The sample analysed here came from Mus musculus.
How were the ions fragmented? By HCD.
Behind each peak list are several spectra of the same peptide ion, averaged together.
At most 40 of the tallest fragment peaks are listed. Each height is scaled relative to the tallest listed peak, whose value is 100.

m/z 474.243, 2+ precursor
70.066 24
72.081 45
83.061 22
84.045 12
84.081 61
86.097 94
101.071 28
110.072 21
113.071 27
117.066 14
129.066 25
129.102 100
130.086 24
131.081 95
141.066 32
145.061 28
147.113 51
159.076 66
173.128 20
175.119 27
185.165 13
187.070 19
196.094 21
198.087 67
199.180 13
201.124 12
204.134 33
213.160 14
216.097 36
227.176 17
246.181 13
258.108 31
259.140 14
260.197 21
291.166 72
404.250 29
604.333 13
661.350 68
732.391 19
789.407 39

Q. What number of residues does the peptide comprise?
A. Length: 11 residues.

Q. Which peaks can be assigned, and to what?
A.
* 147.11 = y1 +K
* 204.13 = y2 +G
* 291.17 = y3 +S
* 404.25 = y4 +L
* 604.33 = y6 +EA
* 661.35 = y7 +G
* 732.39 = y8 +A
* 789.41 = y9 +G
* 159.08 = b2 +AS
* 216.10 = b3 +G
* 129.10 = y1-H2O
* 130.09 = y1-NH3
* 141.07 = b2-H2O
* 198.09 = b3-H2O
* 131.08 = a2
* 101.07 = int. GA-CO
* 117.07 = int. SG-CO
* 129.07 = int. GA
* 145.06 = int. SG
* 173.13 = int. LS-CO
* 187.07 = int. GE
* 201.12 = int. LS
* 258.11 = int. AGE
* 84.05 = immonium E-H2O
* 84.08 = immonium K-NH3
* 86.10 = immonium L/I

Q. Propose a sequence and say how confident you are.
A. ASGAGEALSGK
P(correct): 99%

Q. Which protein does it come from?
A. Collagen alpha-1(XII) chain (Col12a1, Q60847), residues 888 to 898.

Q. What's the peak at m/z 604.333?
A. m/z 604.333 represents y6, namely the last 6 residues (EALSGK), charge 1+.

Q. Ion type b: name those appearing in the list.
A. b2 and b3.